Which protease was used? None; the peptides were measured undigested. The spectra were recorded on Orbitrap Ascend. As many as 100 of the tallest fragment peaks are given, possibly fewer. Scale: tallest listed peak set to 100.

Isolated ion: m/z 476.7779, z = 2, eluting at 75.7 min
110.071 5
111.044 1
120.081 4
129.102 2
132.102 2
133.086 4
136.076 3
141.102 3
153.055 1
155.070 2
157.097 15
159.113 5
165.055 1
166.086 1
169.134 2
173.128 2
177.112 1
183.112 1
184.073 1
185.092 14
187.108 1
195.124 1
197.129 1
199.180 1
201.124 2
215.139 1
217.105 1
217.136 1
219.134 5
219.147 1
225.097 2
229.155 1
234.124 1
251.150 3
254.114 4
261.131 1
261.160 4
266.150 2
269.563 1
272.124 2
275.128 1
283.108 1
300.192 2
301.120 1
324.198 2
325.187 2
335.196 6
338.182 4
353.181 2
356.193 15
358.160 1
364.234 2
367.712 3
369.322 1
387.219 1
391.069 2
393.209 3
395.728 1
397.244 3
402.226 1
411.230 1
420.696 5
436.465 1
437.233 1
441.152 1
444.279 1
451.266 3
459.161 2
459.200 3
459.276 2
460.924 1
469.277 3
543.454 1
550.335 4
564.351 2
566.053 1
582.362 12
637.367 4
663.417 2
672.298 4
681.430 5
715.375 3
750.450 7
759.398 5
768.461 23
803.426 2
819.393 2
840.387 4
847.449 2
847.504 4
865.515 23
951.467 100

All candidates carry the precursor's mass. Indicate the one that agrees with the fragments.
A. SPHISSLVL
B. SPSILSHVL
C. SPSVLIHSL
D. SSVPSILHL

C fits best.

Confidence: 0.99
Peak annotations: 132.102 = y1, 219.134 = y2, 356.193 = y3, 469.277 = y4, 582.362 = y5, 681.430 = y6, 768.461 = y7, 865.515 = y8, 185.092 = b2, 272.124 = b3, 367.712 = b7 2+, 411.230 = b8 2+, 201.124 = y2-H2O, 338.182 = y3-H2O, 451.266 = y4-H2O, 564.351 = y5-H2O, 663.417 = y6-H2O, 750.450 = y7-H2O, 847.504 = y8-H2O, 254.114 = b3-H2O, 353.181 = b4-H2O, 402.226 = b8-H2O 2+, 157.097 = a2, 159.113 = internal SV-CO, 187.108 = internal SV, 225.097 = internal HS, 251.150 = internal IH, 300.192 = internal SVL, 364.234 = internal LIH, 397.244 = internal PSVL, 110.071 = immonium H